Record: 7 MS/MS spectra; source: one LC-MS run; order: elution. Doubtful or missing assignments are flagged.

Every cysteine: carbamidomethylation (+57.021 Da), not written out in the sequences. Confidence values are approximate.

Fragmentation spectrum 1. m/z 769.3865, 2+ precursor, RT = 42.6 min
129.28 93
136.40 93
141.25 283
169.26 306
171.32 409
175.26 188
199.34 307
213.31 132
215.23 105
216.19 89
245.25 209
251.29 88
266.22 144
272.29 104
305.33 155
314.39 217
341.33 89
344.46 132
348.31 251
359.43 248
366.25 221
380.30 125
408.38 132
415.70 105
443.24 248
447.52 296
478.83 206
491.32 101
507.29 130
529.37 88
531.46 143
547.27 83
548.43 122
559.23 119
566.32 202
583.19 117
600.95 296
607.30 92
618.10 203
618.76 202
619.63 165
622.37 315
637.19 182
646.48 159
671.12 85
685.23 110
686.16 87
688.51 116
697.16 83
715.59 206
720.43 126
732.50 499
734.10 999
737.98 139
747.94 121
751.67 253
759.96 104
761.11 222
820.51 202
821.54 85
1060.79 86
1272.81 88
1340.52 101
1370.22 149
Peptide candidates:
  VVDEYSLNSGK[Carbamyl]QR (good, 90%)
Peak annotations:
175.26	y1
531.46	y4
732.50	y6
548.43	y9^2
199.34	b2
314.39	b3
443.24	b4
171.32	a2
136.40	immonium Y

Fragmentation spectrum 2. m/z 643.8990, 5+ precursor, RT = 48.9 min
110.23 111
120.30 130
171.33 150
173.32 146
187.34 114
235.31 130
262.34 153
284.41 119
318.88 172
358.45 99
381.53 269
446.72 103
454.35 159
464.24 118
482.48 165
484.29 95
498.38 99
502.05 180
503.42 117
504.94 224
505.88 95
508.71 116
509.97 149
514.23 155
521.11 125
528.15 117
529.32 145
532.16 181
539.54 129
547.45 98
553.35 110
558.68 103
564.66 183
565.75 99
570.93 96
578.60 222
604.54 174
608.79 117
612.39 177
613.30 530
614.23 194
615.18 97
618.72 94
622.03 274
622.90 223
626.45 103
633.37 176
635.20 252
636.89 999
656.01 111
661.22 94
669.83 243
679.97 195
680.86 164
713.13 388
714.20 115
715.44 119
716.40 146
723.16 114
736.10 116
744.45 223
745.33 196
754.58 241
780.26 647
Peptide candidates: no reliable match

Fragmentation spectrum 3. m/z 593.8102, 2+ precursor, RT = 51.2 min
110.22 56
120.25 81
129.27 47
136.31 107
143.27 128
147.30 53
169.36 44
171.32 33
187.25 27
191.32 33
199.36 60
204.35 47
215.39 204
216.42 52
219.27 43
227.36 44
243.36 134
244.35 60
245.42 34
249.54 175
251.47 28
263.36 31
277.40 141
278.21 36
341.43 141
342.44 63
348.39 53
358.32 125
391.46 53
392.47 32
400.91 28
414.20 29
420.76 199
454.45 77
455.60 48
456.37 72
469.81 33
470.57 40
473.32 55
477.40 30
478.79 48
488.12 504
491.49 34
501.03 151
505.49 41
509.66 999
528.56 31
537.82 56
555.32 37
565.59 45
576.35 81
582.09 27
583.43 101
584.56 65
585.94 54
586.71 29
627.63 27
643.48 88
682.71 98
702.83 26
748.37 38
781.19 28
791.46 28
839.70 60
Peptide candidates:
  LEDFVEIHGK (firm, 99%)
Peak annotations:
147.30	y1
204.35	y2
341.43	y3
454.45	y4
583.43	y5
682.71	y6
243.36	b2
358.32	b3
505.49	b4
129.27	y1-H2O
187.25	y2-NH3
215.39	a2
477.40	a4
110.22	immonium H
120.25	immonium F

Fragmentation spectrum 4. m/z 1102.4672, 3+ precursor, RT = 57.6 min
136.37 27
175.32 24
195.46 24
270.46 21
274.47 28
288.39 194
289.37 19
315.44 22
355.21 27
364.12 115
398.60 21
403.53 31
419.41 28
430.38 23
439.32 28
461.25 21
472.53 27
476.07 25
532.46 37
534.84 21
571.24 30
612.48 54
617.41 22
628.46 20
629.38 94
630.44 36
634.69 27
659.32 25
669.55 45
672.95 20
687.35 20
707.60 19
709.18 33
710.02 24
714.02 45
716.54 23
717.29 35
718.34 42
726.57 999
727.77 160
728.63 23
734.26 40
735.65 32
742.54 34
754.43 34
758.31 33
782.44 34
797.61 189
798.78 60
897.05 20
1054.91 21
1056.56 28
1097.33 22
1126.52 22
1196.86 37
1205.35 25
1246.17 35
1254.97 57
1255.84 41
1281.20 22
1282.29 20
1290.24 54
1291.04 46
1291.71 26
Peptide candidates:
  GHCQEGLCICEEGYQGPDCSAVAPPEDLR via the M+1 peak (fair, 80%)
  GHCQEGLCICEEGYQ[Deamidated]GPDCSAVAPPEDLR (speculative, 5%)
Either deamidation, or the instrument picked a heavier isotope.
Peak annotations, taking the likeliest candidate:
175.32	y1
288.39	y2
403.53	y3
532.46	y4
629.38	y5
726.57	y6
364.12	y6^2
797.61	y7
714.02	y13^2
742.54	y14^2
355.21	b3
669.55	b6
782.44	b7
1205.35	b21^2
1290.24	b23^2
270.46	y2-H2O
136.37	immonium Y
630.44	y5+i
798.78	y7+i

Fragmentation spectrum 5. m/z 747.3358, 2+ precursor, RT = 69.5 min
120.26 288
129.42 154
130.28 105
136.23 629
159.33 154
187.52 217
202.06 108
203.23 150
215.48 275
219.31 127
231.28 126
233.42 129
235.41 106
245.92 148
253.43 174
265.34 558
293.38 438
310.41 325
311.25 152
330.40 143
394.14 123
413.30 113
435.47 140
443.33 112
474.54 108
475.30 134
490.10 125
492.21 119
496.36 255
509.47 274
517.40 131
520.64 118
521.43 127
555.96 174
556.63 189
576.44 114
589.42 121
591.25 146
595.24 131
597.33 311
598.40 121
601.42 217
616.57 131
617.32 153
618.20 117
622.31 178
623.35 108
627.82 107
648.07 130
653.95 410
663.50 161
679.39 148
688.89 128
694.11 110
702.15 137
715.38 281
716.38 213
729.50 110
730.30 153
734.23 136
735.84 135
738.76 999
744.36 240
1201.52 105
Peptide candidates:
  YETDIGAFTWGPH (firm, 99%)
Peak annotations:
253.43	y2
310.41	y3
496.36	y4
597.33	y5
744.36	y6
601.42	y11^2
293.38	b2
394.14	b3
509.47	b4
622.31	b5
679.39	b6
265.34	a2
738.76	prec-H2O^2
120.26	immonium F
159.33	immonium W
598.40	y5+i

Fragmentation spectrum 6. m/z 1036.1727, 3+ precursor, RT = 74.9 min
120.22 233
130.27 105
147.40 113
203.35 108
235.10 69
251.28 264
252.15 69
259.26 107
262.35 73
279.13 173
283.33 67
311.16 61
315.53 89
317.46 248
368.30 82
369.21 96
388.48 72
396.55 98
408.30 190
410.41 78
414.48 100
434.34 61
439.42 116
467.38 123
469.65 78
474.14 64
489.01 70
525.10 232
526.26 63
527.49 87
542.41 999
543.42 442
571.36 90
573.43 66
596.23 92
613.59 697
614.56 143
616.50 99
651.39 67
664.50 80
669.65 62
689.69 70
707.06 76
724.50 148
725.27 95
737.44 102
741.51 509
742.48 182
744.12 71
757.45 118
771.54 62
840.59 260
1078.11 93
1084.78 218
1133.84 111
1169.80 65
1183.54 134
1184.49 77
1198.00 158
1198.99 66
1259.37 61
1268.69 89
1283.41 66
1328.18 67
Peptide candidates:
  FMEYPHFPPLSTFGGAEEEVVQAPQGIK via the M+1 peak (fair, 75%)
Peak annotations:
147.40	y1
317.46	y3
542.41	y5
613.59	y6
741.51	y7
840.59	y8
1198.00	y11
279.13	b2
408.30	b3
571.36	b4
1133.84	b20^2
1183.54	b21^2
130.27	y1-NH3
1259.37	y24-H2O^2
251.28	a2
724.50	b12^2 or y7-NH3
120.22	immonium F
543.42	y5+i
614.56	y6+i
742.48	y7+i
1198.99	y11+i

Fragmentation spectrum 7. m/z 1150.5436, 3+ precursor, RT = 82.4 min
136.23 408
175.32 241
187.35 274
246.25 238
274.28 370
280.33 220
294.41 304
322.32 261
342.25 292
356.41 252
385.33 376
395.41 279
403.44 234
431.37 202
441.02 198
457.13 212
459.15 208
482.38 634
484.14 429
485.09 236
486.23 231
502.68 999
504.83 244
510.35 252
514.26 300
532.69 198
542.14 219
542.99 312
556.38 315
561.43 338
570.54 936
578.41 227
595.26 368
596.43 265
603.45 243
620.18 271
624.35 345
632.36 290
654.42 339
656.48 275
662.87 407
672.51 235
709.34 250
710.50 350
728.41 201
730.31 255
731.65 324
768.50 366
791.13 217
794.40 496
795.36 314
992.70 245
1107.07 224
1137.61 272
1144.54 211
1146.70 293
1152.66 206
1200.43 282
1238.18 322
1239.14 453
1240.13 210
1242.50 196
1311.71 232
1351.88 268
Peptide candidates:
  NRAPEEVTELVLDNCLCVN[Deamidated]GEIEGLNDTFK (tentative, 55%)
  N[Deamidated]RAPEEVTELVLDNCLCVNGEIEGLNDTFK (speculative, 15%)
  NRAPEEVTELVLDN[Deamidated]CLCVNGEIEGLNDTFK (speculative, 10%)
The site of the modification is ambiguous.
Peak annotations, taking the likeliest candidate:
294.41	y2
395.41	y3
510.35	y4
624.35	y5
794.40	y7
992.70	y17^2
136.23	b2^2
342.25	b3
570.54	b10^2
620.18	b11^2
1351.88	b12
791.13	b14^2
795.36	y7+i

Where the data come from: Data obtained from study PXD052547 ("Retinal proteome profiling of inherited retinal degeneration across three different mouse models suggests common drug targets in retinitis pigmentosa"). Sample: Mus musculus. The study profiles the retinal proteome of three inherited retinal degeneration mouse models (rd10, RhoP23H/WT and Rpe65 knockout) against age- and sex-matched wild-type mice to find shared disease pathways and drug targets in retinitis pigmentosa. Cohorts were raised at two institutions and measured in three facilities with data-dependent or data-independent acquisition. The runs here are P23H heterozygous retinas from one data-dependent acquisition cohort. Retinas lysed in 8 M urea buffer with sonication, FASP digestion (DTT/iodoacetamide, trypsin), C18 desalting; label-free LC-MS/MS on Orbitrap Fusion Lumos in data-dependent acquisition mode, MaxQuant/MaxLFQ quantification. Experimental condition: material: retina; genotype: RhoP23H/WT heterozygous; health: retinitis pigmentosa model (autosomal dominant). Cleaved with trypsin. Instrument: Orbitrap Fusion Lumos; fragmentation: HCD. Fragment m/z values are accurate only to about 0.5.